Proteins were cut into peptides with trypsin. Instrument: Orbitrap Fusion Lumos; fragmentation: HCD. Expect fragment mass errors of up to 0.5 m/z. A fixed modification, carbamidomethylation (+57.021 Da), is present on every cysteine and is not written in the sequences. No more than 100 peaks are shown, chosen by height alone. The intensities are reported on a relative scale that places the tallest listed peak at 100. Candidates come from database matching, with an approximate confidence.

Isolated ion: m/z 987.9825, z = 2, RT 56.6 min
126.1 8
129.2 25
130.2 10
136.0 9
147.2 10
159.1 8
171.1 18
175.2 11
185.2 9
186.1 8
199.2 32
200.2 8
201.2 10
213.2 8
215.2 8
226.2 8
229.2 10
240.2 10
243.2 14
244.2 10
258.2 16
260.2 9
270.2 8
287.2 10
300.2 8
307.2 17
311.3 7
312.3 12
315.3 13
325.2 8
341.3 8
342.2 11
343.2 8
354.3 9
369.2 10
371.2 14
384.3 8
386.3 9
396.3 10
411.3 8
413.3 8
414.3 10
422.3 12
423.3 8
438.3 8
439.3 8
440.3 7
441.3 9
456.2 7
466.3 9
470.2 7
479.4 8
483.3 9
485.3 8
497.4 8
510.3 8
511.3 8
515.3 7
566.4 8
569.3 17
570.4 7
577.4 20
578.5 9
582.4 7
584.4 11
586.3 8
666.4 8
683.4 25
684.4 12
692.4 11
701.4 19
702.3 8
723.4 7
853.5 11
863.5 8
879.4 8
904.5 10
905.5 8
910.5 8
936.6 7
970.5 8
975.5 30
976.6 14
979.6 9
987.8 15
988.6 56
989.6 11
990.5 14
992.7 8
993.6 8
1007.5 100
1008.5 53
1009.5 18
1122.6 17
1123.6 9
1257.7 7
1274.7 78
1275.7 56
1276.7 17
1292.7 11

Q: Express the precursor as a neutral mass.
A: Take the m/z, subtract 1.00728, multiply what remains by 2, and you get 1973.950 Da.

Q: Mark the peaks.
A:
| m/z | ion |
|---|---|
| 147.2 | y1 |
| 307.2 | y2 |
| 422.3 | y3 |
| 910.5 | y8 |
| 1007.5 | y9 |
| 1122.6 | y10 |
| 1292.7 | y12 |
| 199.2 | b2 |
| 312.3 | b3 |
| 441.3 | b4 |
| 129.2 | y1-H2O |
| 990.5 | y9-NH3 |
| 723.4 | b7-NH3 |
| 171.1 | a2 |
| 413.3 | a4 |
| 569.3 | y4 or b5 |
| 666.4 | b6-NH3 or y5-NH3 |
| 683.4 | b6 or y5 |
| 853.5 | y7 or b8 |
| 1274.7 | b13-H2O or y12-H2O |
| 1008.5 | y9 iso1 |
| 1123.6 | y10 iso1 |

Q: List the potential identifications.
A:
1) VVIEQNGLDPGGLNFDCK (confidence 99%)

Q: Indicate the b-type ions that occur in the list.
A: b2, b3 and b4.

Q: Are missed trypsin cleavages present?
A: No missed sites.

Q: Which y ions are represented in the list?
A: y1, y2, y3, y8, y9, y10 and y12.